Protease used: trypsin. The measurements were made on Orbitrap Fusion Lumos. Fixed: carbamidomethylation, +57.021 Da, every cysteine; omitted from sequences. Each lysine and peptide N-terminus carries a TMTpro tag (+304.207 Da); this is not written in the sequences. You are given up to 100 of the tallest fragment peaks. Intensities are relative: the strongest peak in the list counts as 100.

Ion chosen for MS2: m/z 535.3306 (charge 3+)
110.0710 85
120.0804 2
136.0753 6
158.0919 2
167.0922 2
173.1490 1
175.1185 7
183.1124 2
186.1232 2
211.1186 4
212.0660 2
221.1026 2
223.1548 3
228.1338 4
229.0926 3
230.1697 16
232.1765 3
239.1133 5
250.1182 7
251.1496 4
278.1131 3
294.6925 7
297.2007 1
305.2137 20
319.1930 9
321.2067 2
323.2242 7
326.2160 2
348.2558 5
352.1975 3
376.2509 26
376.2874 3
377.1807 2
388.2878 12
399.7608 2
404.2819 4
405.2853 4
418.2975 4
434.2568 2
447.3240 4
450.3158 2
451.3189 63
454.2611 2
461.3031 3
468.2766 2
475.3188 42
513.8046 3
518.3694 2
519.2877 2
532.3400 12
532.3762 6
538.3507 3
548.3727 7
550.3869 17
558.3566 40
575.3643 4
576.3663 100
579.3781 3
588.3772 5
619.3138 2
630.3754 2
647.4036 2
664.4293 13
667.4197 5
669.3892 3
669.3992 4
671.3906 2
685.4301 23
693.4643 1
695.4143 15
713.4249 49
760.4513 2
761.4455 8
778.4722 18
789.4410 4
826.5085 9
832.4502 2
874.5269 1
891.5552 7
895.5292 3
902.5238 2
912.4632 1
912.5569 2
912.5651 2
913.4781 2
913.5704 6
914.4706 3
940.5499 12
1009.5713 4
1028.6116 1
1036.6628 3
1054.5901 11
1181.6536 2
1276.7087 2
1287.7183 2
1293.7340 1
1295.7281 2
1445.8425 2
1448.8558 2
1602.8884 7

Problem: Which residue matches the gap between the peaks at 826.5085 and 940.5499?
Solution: The observed gap, 114.0414, agrees with the residue mass of asparagine (N), 114.0429.

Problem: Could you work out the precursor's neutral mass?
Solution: Evaluating 3 × (m/z − 1.00728) gives 1602.970 Da.

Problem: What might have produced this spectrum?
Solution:
#1 AVTHLNNVK, probability 0.99

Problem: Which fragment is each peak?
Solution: 451.3189 = y1; 550.3869 = y2; 664.4293 = y3; 778.4722 = y4; 891.5552 = y5; 1028.6116 = y6; 376.2509 = b1; 475.3188 = b2; 576.3663 = b3; 713.4249 = b4; 826.5085 = b5; 940.5499 = b6; 1054.5901 = b7; 532.3762 = y2-H2O; 647.4036 = y3-NH3; 761.4455 = y4-NH3; 874.5269 = y5-NH3; 558.3566 = b3-H2O; 695.4143 = b4-H2O; 519.2877 = b7-NH3++; 348.2558 = a1; 447.3240 = a2; 548.3727 = a3; 685.4301 = a4; 912.5569 = a6; 211.1186 = int(TH-CO); 221.1026 = int(TH-H2O); 223.1548 = int(HL-CO); 228.1338 = int(LN); 229.0926 = int(NN); 239.1133 = int(TH); 251.1496 = int(HL); 352.1975 = int(THL); 110.0710 = immonium H; 305.2137 = cleaved tag

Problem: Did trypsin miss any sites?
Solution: None were missed.

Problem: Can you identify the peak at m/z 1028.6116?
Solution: It is y6 at m/z 1028.6116: the last 6 residues (HLNNVK), charge 1+.

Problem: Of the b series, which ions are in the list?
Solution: b1, b2, b3, b4, b5, b6 and b7.

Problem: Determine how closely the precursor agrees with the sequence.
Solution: Against the calculated m/z of 535.3307, the error is -0.2 ppm.